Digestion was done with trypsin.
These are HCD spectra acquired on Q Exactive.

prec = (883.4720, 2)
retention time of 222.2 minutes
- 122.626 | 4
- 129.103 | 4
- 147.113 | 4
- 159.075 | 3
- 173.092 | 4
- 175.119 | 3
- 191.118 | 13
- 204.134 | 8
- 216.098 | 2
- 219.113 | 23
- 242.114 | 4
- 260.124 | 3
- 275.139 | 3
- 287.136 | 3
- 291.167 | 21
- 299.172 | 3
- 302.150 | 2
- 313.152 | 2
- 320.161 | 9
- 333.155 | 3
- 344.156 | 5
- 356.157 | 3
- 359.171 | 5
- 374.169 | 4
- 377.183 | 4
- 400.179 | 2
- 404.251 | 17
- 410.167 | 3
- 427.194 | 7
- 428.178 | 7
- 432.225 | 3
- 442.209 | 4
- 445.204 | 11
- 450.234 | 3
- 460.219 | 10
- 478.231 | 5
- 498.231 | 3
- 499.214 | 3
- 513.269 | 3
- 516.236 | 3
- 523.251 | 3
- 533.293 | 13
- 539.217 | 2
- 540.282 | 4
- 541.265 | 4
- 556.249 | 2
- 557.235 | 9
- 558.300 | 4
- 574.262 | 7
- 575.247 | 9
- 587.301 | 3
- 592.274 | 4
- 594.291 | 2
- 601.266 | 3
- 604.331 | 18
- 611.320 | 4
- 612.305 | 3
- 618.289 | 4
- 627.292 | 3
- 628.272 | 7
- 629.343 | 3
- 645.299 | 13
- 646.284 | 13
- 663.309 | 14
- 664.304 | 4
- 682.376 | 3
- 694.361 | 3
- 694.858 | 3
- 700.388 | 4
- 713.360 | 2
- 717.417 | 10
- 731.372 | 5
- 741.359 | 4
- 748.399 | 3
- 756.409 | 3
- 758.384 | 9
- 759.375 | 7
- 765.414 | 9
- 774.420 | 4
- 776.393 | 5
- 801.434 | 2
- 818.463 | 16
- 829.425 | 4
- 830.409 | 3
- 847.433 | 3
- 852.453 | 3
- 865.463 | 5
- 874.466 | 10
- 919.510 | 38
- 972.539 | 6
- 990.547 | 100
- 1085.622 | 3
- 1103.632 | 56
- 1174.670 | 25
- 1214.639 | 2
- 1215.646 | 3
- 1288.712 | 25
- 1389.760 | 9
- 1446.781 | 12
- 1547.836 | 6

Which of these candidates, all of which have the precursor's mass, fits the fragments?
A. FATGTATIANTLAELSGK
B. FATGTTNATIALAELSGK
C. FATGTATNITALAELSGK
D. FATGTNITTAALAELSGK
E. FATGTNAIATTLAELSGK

Selected: E, FATGTNAIATTLAELSGK. Matched b and y ion counts: 17 for A, 16 for B, 16 for C, 18 for D and 25 for E.

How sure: 0.99
Annotation: 990.547 [y10], 1103.632 [y11], 919.510 [y9], 1174.670 [y12], 1288.712 [y13], 219.113 [b2], 291.167 [y3], 604.331 [y6], 404.251 [y4], 818.463 [y8], 663.309 [b7], 191.118 [a2], 646.284 [b7-NH3], 645.299 [b7-H2O], 533.293 [y5], 1446.781 [y15], 717.417 [y7], 874.466 [prec-H2O++], 460.219 [b5-H2O], 575.247 [b6-NH3], 758.384 [b8-H2O], 320.161 [b3], 765.414 [y16-H2O++], 1389.760 [y14], 204.134 [y2], 759.375 [b8-NH3], 574.262 [b6-H2O], 1547.836 [y16], 972.539 [y10-H2O], 344.156 [int(GTNA)], 478.231 [b5], 776.393 [b8], 359.171 [b4-H2O], 592.274 [b6], 242.114 [int(TGT-H2O)], 774.420 [y16++], 377.183 [b4], 374.169 [int(TGTN)], 700.388 [y7-NH3], 173.092 [int(AT)], 829.425 [b9-H2O], 129.103 [y1-H2O], 147.113 [y1], 299.172 [int(NAI)], 159.075 [int(TG)], 287.136 [int(TNA)], 1215.646 [b13-H2O], 830.409 [b9-NH3], 260.124 [int(TGT)], 587.301 [y6-NH3], 748.399 [a8], 847.433 [b9], 450.234 [a5], 1085.622 [y11-H2O], 216.098 [int(TN)], 801.434 [y8-NH3], 302.150 [b3-H2O]